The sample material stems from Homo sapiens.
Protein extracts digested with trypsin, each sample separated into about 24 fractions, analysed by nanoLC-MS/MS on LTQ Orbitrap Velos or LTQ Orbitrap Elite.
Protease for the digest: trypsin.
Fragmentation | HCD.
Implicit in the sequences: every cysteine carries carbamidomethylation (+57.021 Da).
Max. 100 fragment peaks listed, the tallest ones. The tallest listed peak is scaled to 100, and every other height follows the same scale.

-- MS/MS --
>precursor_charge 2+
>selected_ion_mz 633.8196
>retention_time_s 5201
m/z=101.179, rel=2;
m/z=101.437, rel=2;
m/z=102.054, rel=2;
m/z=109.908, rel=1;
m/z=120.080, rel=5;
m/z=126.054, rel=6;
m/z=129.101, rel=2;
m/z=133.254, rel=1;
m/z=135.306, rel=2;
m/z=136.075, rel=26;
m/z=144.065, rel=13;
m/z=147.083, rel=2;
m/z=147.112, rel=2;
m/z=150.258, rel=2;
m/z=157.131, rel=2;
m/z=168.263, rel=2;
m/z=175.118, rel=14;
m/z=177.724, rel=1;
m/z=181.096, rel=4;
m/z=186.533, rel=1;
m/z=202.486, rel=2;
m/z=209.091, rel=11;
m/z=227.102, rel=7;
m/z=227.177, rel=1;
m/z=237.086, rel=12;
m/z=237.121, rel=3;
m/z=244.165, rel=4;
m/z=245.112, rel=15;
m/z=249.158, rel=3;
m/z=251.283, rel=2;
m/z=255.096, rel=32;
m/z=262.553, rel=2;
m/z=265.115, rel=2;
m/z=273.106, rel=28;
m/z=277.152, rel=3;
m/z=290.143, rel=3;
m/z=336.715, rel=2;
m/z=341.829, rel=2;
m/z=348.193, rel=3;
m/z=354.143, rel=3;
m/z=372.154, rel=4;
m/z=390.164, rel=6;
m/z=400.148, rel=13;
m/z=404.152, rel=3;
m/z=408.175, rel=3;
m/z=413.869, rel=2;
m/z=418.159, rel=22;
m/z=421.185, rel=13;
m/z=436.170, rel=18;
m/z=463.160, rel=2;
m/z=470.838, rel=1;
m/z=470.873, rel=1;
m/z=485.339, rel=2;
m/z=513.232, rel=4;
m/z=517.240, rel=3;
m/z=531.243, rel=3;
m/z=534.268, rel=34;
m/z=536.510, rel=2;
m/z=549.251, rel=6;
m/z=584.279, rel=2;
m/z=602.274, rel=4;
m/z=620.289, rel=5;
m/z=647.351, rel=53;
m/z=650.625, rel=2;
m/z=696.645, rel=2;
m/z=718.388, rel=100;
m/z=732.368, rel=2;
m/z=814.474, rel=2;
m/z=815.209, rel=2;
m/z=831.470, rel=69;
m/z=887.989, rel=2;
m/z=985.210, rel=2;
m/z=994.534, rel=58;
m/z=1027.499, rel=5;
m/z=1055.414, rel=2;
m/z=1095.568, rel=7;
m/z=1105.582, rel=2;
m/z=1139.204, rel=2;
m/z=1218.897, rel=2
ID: [Acetyl]-ETYLAILMDR
Chance of being right: 0.90
Alternative assignments: none
Modifications: acetylation on the N-terminus
Formula: C56H91N13O18S
Precursor mass error: -6.3 ppm
Bonds covered: 8 of 9
Observed mass: 1265.625 Da
Matched peaks: 102.054 imm E | 136.075 imm Y | 144.065 a1 | 175.118 y1 | 237.121 internal-TY-CO | 245.112 a2 | 249.158 internal-YL-CO | 255.096 b2-H2O | 265.115 internal-TY | 273.106 b2 | 277.152 internal-YL | 290.143 y2 | 348.193 internal-YLA | 408.175 a3 | 418.159 b3-H2O | 421.185 y3 | 436.170 b3 | 517.240 y4-NH3 | 531.243 b4-H2O | 534.268 y4 | 549.251 b4 | 602.274 b5-H2O | 620.289 b5 | 647.351 y5 | 718.388 y6 | 831.470 y7 | 994.534 y8